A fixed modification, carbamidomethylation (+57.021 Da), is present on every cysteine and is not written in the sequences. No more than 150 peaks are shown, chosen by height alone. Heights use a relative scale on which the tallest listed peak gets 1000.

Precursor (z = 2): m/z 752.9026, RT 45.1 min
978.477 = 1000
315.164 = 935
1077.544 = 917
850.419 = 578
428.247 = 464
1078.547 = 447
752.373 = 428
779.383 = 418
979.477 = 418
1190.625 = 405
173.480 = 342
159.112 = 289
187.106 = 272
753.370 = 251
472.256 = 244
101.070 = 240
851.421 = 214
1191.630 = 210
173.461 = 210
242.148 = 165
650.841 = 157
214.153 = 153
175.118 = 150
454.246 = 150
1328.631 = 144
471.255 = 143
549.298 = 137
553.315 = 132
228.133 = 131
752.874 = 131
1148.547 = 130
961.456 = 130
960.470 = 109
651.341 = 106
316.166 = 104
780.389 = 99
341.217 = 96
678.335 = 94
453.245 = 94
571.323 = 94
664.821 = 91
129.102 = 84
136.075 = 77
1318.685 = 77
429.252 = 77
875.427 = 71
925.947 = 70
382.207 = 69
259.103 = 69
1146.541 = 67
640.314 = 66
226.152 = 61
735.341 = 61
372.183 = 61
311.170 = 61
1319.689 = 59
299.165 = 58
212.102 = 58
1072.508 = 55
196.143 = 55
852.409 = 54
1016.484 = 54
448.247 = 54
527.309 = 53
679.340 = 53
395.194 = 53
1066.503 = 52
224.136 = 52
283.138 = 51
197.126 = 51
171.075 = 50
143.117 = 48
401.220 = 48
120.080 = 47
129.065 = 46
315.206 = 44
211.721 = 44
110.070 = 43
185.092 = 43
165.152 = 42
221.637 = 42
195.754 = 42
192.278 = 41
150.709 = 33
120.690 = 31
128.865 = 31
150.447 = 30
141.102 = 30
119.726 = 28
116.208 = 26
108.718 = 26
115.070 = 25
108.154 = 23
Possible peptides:
* SVQIVQATETTATR | 99%
Chemical formula: C62H109N19O24
Monoisotopic mass: 1503.7893 Da
Mass error: +0.9 ppm
Bonds covered: 10 of 13
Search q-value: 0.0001
Source protein: Clathrin interactor 1-like protein (ROHU_035464, A0A498LHC0)
Observed mass: 1503.791 Da
Residues whose order the peaks leave open: S1-V2, T11-T13
Peak annotations:
175.118,y1
448.247,y4
549.298,y5
678.335,y6
779.383,y7
850.419,y8
978.477,y9
1077.544,y10
1190.625,y11
1318.685,y12
187.106,b2
315.164,b3
428.247,b4
527.309,b5
960.470,y9-H2O
961.456,y9-NH3
650.841,y12-H2O(2+)
159.112,a2
214.153,int QI-CO
228.133,int VQ
242.148,int QI
341.217,int VQI
101.070,imm Q
316.166,b3 isotope
429.252,b4 isotope
651.341,y12-H2O(2+) isotope
679.340,y6 isotope
780.389,y7 isotope
851.421,y8 isotope
979.477,y9 isotope
1078.547,y10 isotope
1191.630,y11 isotope
1319.689,y12 isotope

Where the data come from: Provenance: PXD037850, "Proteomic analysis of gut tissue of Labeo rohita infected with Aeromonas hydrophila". Taxon: Labeo rohita. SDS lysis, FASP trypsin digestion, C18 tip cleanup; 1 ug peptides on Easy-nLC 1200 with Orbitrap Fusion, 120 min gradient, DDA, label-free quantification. Sample conditions: material: intestine tissue; treatment: vehicle (PBS injection); time: 48 hours post infection. Digestion: trypsin. These are HCD spectra acquired on Orbitrap Fusion.